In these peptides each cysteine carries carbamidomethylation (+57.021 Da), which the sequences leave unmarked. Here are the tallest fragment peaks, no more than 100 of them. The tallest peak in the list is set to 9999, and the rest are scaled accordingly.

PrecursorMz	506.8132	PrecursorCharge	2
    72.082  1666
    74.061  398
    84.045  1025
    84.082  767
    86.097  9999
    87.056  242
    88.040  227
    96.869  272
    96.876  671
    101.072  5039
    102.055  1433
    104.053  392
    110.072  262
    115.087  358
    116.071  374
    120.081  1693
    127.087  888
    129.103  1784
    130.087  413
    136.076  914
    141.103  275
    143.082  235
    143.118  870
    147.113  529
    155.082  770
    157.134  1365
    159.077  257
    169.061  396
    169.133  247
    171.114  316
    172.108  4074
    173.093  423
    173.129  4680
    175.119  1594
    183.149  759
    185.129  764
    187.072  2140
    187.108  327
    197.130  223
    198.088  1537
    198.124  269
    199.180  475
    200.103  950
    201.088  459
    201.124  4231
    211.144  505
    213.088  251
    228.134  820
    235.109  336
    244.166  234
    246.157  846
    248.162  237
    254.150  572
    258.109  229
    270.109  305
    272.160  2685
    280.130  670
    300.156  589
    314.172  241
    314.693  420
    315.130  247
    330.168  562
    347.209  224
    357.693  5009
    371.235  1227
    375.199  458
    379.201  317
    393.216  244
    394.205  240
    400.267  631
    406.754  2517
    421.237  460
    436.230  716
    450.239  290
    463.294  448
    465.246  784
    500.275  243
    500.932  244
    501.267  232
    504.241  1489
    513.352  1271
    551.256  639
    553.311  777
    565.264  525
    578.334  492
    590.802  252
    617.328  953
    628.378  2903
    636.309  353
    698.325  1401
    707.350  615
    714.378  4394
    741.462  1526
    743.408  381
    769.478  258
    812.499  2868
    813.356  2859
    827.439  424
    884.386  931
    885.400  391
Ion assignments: [(175.119, "y1 +R"), (400.267, "y3 +KP"), (513.352, "y4 +L"), (628.378, "y5 +D"), (314.693, "y5++"), (812.499, "y7 +AI"), (406.754, "y7++"), (463.294, "y8++ +L"), (201.124, "b2 +SL"), (272.160, "b3 +A"), (500.275, "b5 +ID"), (254.150, "b3-H2O"), (173.129, "a2"), (244.166, "a3"), (84.082, "imm. K-NH3"), (86.097, "imm. L/I"), (88.040, "imm. D")]
Interpretation: SLAIDLKPR (prob. 0.99)
Modifications: none; Theoretical neutral mass: 1011.6077 Da; Precursor mass error: +4.1 ppm; Matched intensity: 34%; Cleavages seen: 7 of 8
Apparently also in the isolation window: EGLPLEEAR/2 at m/z 507.27, with b2 187.072, y2 246.157, b3 300.156, y3 375.199, y4 504.241, y5 617.328, y6 714.378

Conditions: Sample details: organism: Synechococcus; treatment: cyanophage infection. Cleaved with trypsin. Fragment spectra were generated by HCD and measured on Q Exactive.